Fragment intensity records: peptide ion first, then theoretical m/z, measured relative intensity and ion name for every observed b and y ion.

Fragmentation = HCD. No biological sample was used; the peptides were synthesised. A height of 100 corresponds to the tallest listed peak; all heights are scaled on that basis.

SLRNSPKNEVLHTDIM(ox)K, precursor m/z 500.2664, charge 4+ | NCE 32
    m/z: 147.113 Int.: 19 [y1]
    m/z: 201.123 Int.: 7 [b2]
    m/z: 279.653 Int.: 6 [b5^2+]
    m/z: 294.148 Int.: 12 [y2]
    m/z: 312.157 Int.: 2 [y5^2+]
    m/z: 328.180 Int.: 6 [b6^2+]
    m/z: 342.849 Int.: 1 [b9^3+]
    m/z: 357.224 Int.: 4 [b3]
    m/z: 380.687 Int.: 18 [y6^2+]
    m/z: 392.227 Int.: 10 [b7^2+]
    m/z: 407.232 Int.: 13 [y3]
    m/z: 437.229 Int.: 4 [y7^2+]
    m/z: 449.249 Int.: 14 [b8^2+]
    m/z: 459.253 Int.: 19 [b12^3+]
    m/z: 471.267 Int.: 12 [b4]
    m/z: 480.922 Int.: 4 [y12^3+]
    m/z: 486.763 Int.: 3 [y8^2+]
    m/z: 492.935 Int.: 11 [b13^3+]
    m/z: 509.933 Int.: 1 [y13^3+]
    m/z: 513.770 Int.: 44 [b9^2+]
    m/z: 522.259 Int.: 13 [y4]
    m/z: 531.278 Int.: 100 [b14^3+]
    m/z: 551.284 Int.: 4 [y9^2+]
    m/z: 558.299 Int.: 57 [b5]
    m/z: 563.304 Int.: 36 [b10^2+]
    m/z: 568.972 Int.: 13 [b15^3+]
    m/z: 599.981 Int.: 1 [y15^3+]
    m/z: 608.306 Int.: 12 [y10^2+]
    m/z: 617.984 Int.: 7 [b16^3+]
    m/z: 619.846 Int.: 29 [b11^2+]
    m/z: 623.307 Int.: 31 [y5]
    m/z: 655.352 Int.: 3 [b6]
    m/z: 688.376 Int.: 9 [b12^2+]
    m/z: 720.879 Int.: 1 [y12^2+]
    m/z: 738.900 Int.: 1 [b13^2+]
    m/z: 760.366 Int.: 11 [y6]
    m/z: 783.447 Int.: 11 [b7]
    m/z: 796.413 Int.: 11 [b14^2+]
    m/z: 852.955 Int.: 4 [b15^2+]
    m/z: 873.450 Int.: 3 [y7]
    m/z: 897.490 Int.: 1 [b8]
    m/z: 972.518 Int.: 1 [y8]
    m/z: 1026.533 Int.: 1 [b9]
    m/z: 1125.601 Int.: 1 [b10]
    m/z: 1238.685 Int.: 1 [b11]

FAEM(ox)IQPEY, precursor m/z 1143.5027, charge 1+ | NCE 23
    m/z: 219.113 Int.: 1 [b2]
    m/z: 311.124 Int.: 1 [y2]
    m/z: 348.155 Int.: 1 [b3]
    m/z: 408.177 Int.: 7 [y3]
    m/z: 495.191 Int.: 10 [b4]
    m/z: 536.235 Int.: 15 [y4]
    m/z: 608.275 Int.: 21 [b5]
    m/z: 649.319 Int.: 2 [y5]
    m/z: 736.333 Int.: 100 [b6]
    m/z: 796.355 Int.: 2 [y6]
    m/z: 833.386 Int.: 2 [b7]
    m/z: 925.397 Int.: 2 [y7]
    m/z: 962.429 Int.: 9 [b8]

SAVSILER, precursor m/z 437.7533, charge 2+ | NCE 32
    m/z: 159.076 Int.: 33 [b2]
    m/z: 175.119 Int.: 20 [y1]
    m/z: 258.145 Int.: 6 [b3]
    m/z: 265.668 Int.: 1 [y4^2+]
    m/z: 304.162 Int.: 4 [y2]
    m/z: 345.177 Int.: 2 [b4]
    m/z: 358.719 Int.: 1 [y6^2+]
    m/z: 417.246 Int.: 20 [y3]
    m/z: 530.330 Int.: 22 [y4]
    m/z: 617.362 Int.: 100 [y5]
    m/z: 716.430 Int.: 38 [y6]
    m/z: 787.467 Int.: 2 [y7]

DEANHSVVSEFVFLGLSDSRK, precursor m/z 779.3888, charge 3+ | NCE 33
    m/z: 147.113 Int.: 22 [y1]
    m/z: 390.246 Int.: 34 [y3]
    m/z: 511.785 Int.: 7 [y9^2+]
    m/z: 534.733 Int.: 11 [b10^2+]
    m/z: 567.216 Int.: 7 [b5]
    m/z: 592.305 Int.: 27 [y5]
    m/z: 608.267 Int.: 13 [b11^2+]
    m/z: 654.248 Int.: 9 [b6]
    m/z: 705.389 Int.: 17 [y6]
    m/z: 753.316 Int.: 19 [b7]
    m/z: 762.410 Int.: 100 [y7]
    m/z: 875.495 Int.: 49 [y8]
    m/z: 1022.563 Int.: 44 [y9]
    m/z: 1068.459 Int.: 38 [b10]
    m/z: 1111.066 Int.: 6 [y20^2+]
    m/z: 1121.631 Int.: 9 [y10]
    m/z: 1215.528 Int.: 39 [b11]
    m/z: 1314.596 Int.: 20 [b12]

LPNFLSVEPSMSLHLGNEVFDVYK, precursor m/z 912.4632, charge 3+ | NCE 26
    m/z: 147.113 Int.: 10 [y1]
    m/z: 211.144 Int.: 13 [b2]
    m/z: 310.176 Int.: 27 [y2]
    m/z: 325.187 Int.: 15 [b3]
    m/z: 409.245 Int.: 13 [y3]
    m/z: 472.255 Int.: 48 [b4]
    m/z: 524.271 Int.: 7 [y4]
    m/z: 585.340 Int.: 24 [b5]
    m/z: 660.833 Int.: 21 [y11^2+]
    m/z: 671.340 Int.: 8 [y5]
    m/z: 717.375 Int.: 2 [y12^2+]
    m/z: 760.891 Int.: 5 [y13^2+]
    m/z: 770.408 Int.: 6 [y6]
    m/z: 771.440 Int.: 6 [b7]
    m/z: 776.895 Int.: 22 [b14^2+]
    m/z: 826.411 Int.: 3 [y14^2+]
    m/z: 833.437 Int.: 10 [b15^2+]
    m/z: 899.451 Int.: 4 [y7]
    m/z: 900.483 Int.: 15 [b8]
    m/z: 918.453 Int.: 72 [y16^2+]
    m/z: 918.969 Int.: 65 [b17^2+]
    m/z: 982.975 Int.: 35 [y17^2+]
    m/z: 983.491 Int.: 35 [b18^2+]
    m/z: 1013.494 Int.: 3 [y8]
    m/z: 1032.509 Int.: 30 [y18^2+]
    m/z: 1033.025 Int.: 29 [b19^2+]
    m/z: 1070.515 Int.: 39 [y9]
    m/z: 1076.025 Int.: 100 [y19^2+]
    m/z: 1106.559 Int.: 2 [b20^2+]
    m/z: 1132.567 Int.: 55 [y20^2+]
    m/z: 1164.073 Int.: 10 [b21^2+]
    m/z: 1183.599 Int.: 24 [y10]
    m/z: 1206.101 Int.: 26 [y21^2+]
    m/z: 1213.607 Int.: 3 [b22^2+]
    m/z: 1263.123 Int.: 20 [y22^2+]
    m/z: 1302.640 Int.: 3 [b12]
    m/z: 1320.658 Int.: 15 [y11]
    m/z: 1415.724 Int.: 5 [b13]
    m/z: 1433.742 Int.: 2 [y12]
    m/z: 1520.774 Int.: 4 [y13]
    m/z: 1835.900 Int.: 5 [y16]
    m/z: 1836.931 Int.: 5 [b17]

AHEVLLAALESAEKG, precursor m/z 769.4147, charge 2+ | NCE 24
    m/z: 204.134 Int.: 21 [y2]
    m/z: 209.103 Int.: 100 [b2]
    m/z: 333.177 Int.: 7 [y3]
    m/z: 338.146 Int.: 75 [b3]
    m/z: 403.232 Int.: 1 [b8^2+]
    m/z: 404.214 Int.: 8 [y4]
    m/z: 437.214 Int.: 62 [b4]
    m/z: 459.774 Int.: 2 [b9^2+]
    m/z: 491.246 Int.: 19 [y5]
    m/z: 524.295 Int.: 3 [b10^2+]
    m/z: 550.298 Int.: 58 [b5]
    m/z: 551.311 Int.: 8 [y11^2+]
    m/z: 567.811 Int.: 1 [b11^2+]
    m/z: 620.289 Int.: 15 [y6]
    m/z: 663.382 Int.: 52 [b6]
    m/z: 667.851 Int.: 2 [b13^2+]
    m/z: 731.899 Int.: 20 [b14^2+]
    m/z: 733.373 Int.: 19 [y7]
    m/z: 733.896 Int.: 27 [y14^2+]
    m/z: 734.420 Int.: 45 [b7]
    m/z: 804.410 Int.: 37 [y8]
    m/z: 805.457 Int.: 29 [b8]
    m/z: 875.447 Int.: 56 [y9]
    m/z: 918.541 Int.: 12 [b9]
    m/z: 988.531 Int.: 49 [y10]
    m/z: 1047.583 Int.: 12 [b10]
    m/z: 1101.615 Int.: 46 [y11]
    m/z: 1134.615 Int.: 4 [b11]
    m/z: 1200.683 Int.: 32 [y12]
    m/z: 1205.652 Int.: 2 [b12]
    m/z: 1329.726 Int.: 50 [y13]
    m/z: 1334.695 Int.: 12 [b13]